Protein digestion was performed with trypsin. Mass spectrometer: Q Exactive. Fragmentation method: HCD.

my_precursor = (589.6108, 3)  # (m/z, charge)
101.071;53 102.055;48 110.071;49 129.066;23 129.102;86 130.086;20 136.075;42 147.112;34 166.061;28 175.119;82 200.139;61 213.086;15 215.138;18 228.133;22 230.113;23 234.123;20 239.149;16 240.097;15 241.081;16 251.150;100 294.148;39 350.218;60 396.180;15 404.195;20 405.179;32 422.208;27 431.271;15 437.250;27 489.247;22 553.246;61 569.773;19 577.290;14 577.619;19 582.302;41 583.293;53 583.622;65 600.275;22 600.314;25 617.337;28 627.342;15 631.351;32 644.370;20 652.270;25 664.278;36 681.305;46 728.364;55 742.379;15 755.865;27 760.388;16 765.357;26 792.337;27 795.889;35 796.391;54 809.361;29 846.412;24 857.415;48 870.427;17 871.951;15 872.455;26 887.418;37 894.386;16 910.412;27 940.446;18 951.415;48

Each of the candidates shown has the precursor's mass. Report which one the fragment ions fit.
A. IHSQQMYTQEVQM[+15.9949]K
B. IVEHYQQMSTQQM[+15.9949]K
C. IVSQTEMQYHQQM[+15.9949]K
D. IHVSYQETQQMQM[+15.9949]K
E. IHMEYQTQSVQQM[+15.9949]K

Answer: D
Per candidate, the matched b and y ions number 4 for A, 3 for B, 3 for C, 12 for D and 4 for E.

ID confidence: confident
Peak identities:
m/z 101.071: Imm-Q
m/z 102.055: Imm-E
m/z 110.071: Imm-H
m/z 129.102: y1-18
m/z 130.086: y1-17
m/z 136.075: Imm-Y
m/z 147.112: y1
m/z 251.150: b2
m/z 294.148: y2
m/z 350.218: b3
m/z 404.195: y3-18
m/z 422.208: y3
m/z 437.250: b4
m/z 489.247: y4-64
m/z 553.246: y4
m/z 582.302: b5-18
m/z 600.314: b5
m/z 664.278: y5-17
m/z 681.305: y5
m/z 792.337: y6-17
m/z 809.361: y6
m/z 846.412: y7-64
m/z 857.415: b7
m/z 910.412: y7
m/z 940.446: b8-18